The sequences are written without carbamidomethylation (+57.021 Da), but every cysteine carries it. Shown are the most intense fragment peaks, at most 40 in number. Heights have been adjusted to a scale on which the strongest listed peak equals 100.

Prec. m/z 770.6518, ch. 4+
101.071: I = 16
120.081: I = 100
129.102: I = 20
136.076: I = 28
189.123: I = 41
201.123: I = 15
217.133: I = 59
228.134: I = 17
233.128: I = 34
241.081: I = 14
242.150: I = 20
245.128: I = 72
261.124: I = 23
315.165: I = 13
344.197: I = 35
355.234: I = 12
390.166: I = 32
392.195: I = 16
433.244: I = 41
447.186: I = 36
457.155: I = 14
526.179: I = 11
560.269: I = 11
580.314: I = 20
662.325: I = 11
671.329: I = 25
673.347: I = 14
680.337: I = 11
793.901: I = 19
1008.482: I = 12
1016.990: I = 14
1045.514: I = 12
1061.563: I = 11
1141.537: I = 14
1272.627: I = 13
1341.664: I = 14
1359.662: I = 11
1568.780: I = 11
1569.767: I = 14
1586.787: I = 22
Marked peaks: 189.123 (y2); 433.244 (y4); 580.314 (y5); 1045.514 (b9); 1272.627 (b11); 1359.662 (b12); 680.337 (b12²⁺); 1586.787 (b14); 793.901 (b14²⁺); 1016.990 (b18²⁺); 241.081 (b2-H2O); 457.155 (b4-H2O); 1141.537 (b10-H2O); 1341.664 (b12-H2O); 671.329 (b12-H2O²⁺); 1568.780 (b14-H2O); 1569.767 (b14-NH3); 1008.482 (b18-NH3²⁺); 201.123 (SL internal); 217.133 (FP-CO internal); 228.134 (NL internal); 233.128 (PY-CO internal); 242.150 (LQ internal); 245.128 (FP internal); 261.124 (PY internal); 315.165 (NLS internal); 344.197 (PFV internal); 355.234 (LLQ internal); 390.166 (PYE internal); 392.195 (FPF internal); 447.186 (PYEG internal); 560.269 (PYEGL internal); 101.071 (immonium Q); 120.081 (immonium F); 136.076 (immonium Y)
Best hit: EEDTSLKLENLSLNPYEGLLLQFPFVA 90%
Elemental formula: C142H219N31O45
Calculated monoisotopic mass: 3078.5801 Da
Observed mass: 3078.578 Da

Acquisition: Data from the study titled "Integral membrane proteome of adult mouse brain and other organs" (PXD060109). Taxonomy: Mus musculus. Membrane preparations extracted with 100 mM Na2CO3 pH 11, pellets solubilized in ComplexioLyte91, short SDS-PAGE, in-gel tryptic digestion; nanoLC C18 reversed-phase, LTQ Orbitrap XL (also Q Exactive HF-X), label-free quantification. Recorded for this sample: genotype: wild type; material: intestine; extract: integral membrane fraction (carbonate-extracted); time: adult. Protease: trypsin.